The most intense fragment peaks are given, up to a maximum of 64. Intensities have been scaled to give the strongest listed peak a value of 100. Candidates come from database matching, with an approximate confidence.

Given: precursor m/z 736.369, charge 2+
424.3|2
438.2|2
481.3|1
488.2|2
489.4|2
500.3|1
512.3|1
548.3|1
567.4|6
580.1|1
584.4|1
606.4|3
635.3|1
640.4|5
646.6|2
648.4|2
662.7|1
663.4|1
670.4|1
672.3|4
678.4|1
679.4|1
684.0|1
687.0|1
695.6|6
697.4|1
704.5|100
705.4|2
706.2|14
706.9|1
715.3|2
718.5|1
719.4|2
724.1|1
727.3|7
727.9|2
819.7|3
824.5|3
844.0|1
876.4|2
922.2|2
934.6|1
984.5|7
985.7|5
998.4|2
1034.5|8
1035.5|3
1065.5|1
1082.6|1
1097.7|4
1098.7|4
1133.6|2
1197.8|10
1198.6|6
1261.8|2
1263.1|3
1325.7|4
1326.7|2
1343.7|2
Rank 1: GGM(ox)ILC(cam)KEEYKK
Match confidence: 99%
PTMs: oxidation on M3 and carbamidomethylation on C6
Formula: C63H106N16O20S2
Calculated monoisotopic mass: 1470.7211 Da
Explained intensity: 22%
Protein's organism: Staphylococcus aureus
Residues whose order the peaks leave open: G1-I4, K7-E8
Identified fragments:
b5+: 488.2
y4+: 567.4
b6+: 648.4
y6+: 824.5
y7+: 984.5
b9+: 1034.5
b9+ isotope: 1035.5
y8+: 1097.7
b10+: 1197.8
b10+ isotope: 1198.6
b11+: 1325.7
b11+ isotope: 1326.7

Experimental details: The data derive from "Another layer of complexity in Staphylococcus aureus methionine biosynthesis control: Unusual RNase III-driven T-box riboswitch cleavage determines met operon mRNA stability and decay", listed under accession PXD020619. Source organism: Staphylococcus aureus subsp. aureus str. Newman. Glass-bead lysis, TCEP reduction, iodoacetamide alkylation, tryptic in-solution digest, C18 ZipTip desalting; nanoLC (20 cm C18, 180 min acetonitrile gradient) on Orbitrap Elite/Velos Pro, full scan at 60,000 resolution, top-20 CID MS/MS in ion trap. The sample: strain: Newman; material: cells; medium: chemically defined medium without methionine; treatment: methionine addition after methionine deprivation; dose: 10 mM methionine; time: 60 min after methionine addition; method: Orbitrap Elite, label-free. Peptides were produced with trypsin as the protease. The peptide ions were fragmented by CID. Expect fragment mass errors of up to 0.5 m/z.